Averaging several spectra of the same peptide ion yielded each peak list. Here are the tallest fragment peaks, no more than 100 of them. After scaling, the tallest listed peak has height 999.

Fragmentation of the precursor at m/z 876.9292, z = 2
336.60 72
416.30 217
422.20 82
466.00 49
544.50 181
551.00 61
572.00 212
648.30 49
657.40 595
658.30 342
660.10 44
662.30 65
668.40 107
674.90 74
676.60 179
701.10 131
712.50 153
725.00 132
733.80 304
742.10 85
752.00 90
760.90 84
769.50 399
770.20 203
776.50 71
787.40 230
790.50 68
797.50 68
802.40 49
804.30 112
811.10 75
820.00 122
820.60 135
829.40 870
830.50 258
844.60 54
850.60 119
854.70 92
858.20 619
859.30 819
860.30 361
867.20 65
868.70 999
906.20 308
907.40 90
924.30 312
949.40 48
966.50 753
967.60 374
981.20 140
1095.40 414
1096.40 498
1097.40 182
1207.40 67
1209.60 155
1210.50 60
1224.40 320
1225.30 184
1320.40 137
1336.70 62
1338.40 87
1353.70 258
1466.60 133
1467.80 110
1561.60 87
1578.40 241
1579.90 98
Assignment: NTALEEEHGDLQQIR (99%)
PTMs: none
Calculated mass: 1751.8438 Da
Matched intensity: 62%
Protein: Structural maintenance of chromosomes protein 2 (cut14, P41003)
Protein positions: 322-336
Residues whose order the peaks leave open: Q13-R15
Assigned peaks: 416.30 -> y3, 544.50 -> y4, 657.40 -> y5, 668.40 -> y11-H2O^2+, 733.80 -> y12^2+, 769.50 -> y13^2+, 770.20 -> b7-NH3, 787.40 -> b7, 811.10 -> y14-H2O^2+, 820.00 -> y14^2+, 829.40 -> y7, 830.50 -> y7 13C, 868.70 -> precursor-NH3^2+, 924.30 -> b8, 949.40 -> y8-NH3, 966.50 -> y8, 967.60 -> y8 13C, 981.20 -> b9, 1095.40 -> y9, 1096.40 -> b10, 1097.40 -> b10 13C, 1207.40 -> y10-NH3, 1209.60 -> b11, 1210.50 -> b11 13C, 1224.40 -> y10, 1225.30 -> y10 13C, 1320.40 -> b12-NH3, 1336.70 -> y11-NH3, 1353.70 -> y11, 1466.60 -> y12, 1561.60 -> b14-NH3

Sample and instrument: Derived from Schizosaccharomyces pombe. Fragmentation was carried out by CID. Expect fragment mass errors of up to 0.5 m/z.